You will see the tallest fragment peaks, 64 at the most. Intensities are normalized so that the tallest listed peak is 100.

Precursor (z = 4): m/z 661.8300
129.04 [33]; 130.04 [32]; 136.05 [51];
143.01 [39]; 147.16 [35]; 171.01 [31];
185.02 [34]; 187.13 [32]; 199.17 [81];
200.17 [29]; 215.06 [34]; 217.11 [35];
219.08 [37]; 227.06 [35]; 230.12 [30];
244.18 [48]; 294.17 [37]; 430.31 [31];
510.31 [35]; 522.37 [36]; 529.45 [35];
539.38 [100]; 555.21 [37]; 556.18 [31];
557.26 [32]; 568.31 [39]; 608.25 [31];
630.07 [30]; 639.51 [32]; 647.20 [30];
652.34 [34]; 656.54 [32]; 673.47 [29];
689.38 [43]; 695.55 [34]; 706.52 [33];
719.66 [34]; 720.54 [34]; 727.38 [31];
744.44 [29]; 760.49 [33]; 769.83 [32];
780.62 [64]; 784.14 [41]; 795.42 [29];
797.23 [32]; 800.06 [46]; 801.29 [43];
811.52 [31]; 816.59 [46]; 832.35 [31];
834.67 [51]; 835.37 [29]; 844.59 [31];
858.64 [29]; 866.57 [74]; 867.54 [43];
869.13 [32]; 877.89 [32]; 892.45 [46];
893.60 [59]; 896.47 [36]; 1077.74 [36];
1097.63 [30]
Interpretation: LLQNSENITIEN[Deamidated]TEHYTHLVM[Oxidation]K
Confidence: weak
Runners-up: LLQN[Deamidated]SENITIENTEHYTHLVM[Oxidation]K - very weak; LLQNSEN[Deamidated]ITIENTEHYTHLVM[Oxidation]K - very weak; LLQ[Deamidated]NSENITIENTEHYTHLVM[Oxidation]K - very weak
Localization is not certain.
Protein match: Titin (TTN, Q8WZ42)
Residues: 31595-31616
Organism: Homo sapiens
Fragment annotation (best match): 147.16 = y1, 294.17 = y2, 744.44 = y6, 695.55 = y11^2, 816.59 = y13^2, 844.59 = y21^3, 227.06 = b2, 199.17 = a2, 136.05 = imm Y

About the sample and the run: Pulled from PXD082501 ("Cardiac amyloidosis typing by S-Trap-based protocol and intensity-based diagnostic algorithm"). This sample is of Homo sapiens origin. The sample: material: endomyocardial biopsy, amyloid-rich microdissected area; clinical group: cardiac amyloidosis; extract: S-Trap tryptic digest. The enzyme used for digestion was trypsin. Acquisition details: instrument Orbitrap Fusion, fragmentation HCD. MS2 resolution: low (0.5 m/z tolerance).